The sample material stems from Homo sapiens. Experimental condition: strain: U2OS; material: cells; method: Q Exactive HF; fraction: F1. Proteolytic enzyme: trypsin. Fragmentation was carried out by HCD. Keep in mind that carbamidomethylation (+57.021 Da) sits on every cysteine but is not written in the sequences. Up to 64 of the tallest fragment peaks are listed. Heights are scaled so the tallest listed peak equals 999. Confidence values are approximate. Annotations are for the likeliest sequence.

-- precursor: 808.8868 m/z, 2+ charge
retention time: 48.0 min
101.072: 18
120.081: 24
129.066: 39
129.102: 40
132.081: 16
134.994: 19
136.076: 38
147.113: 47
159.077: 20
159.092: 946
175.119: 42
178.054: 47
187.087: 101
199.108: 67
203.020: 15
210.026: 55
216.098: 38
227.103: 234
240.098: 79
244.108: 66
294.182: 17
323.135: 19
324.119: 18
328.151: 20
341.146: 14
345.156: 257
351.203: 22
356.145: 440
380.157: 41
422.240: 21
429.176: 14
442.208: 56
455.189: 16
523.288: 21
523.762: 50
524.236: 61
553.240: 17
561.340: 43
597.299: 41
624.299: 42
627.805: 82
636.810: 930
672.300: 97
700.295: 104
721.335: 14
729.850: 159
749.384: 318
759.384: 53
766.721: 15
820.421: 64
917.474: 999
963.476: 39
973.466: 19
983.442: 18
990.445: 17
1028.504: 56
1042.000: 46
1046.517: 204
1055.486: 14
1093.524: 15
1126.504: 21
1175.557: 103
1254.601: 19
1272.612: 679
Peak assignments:
immonium Q: 101.072
immonium F: 120.081
y1-H2O: 129.102
y1: 147.113
b2: 159.077
immonium W: 159.092
internal PE-CO: 199.108
internal PE: 227.103
internal GW: 244.108
y2: 294.182
internal PET: 328.151
b3: 345.156
internal PEE: 356.145
y3: 422.240
b4: 442.208
y4: 523.288
y9++: 523.762
internal PEEPA: 524.236
b5-H2O: 553.240
internal PAPETQ: 624.299
y11-H2O++: 627.805
y11++: 636.810
a6: 672.300
b6: 700.295
y12-NH3++: 721.335
y12++: 729.850
y6: 749.384
y7: 820.421
y8: 917.474
y9-H2O: 1028.504
y9: 1046.517
y10: 1175.557
y11-H2O: 1254.601
y11: 1272.612
Likeliest peptide: TGWPEEPAPETQFK (secure)
Modifications: none
Elemental formula: C74H105N17O24
Calculated monoisotopic mass: 1615.7518 Da
Protein: Dual specificity protein phosphatase 8 (DUSP8, Q13202)
Location: 571-584
Measured neutral mass: 1615.759 Da
Residues whose order the peaks leave open: T1-G2, P9-E10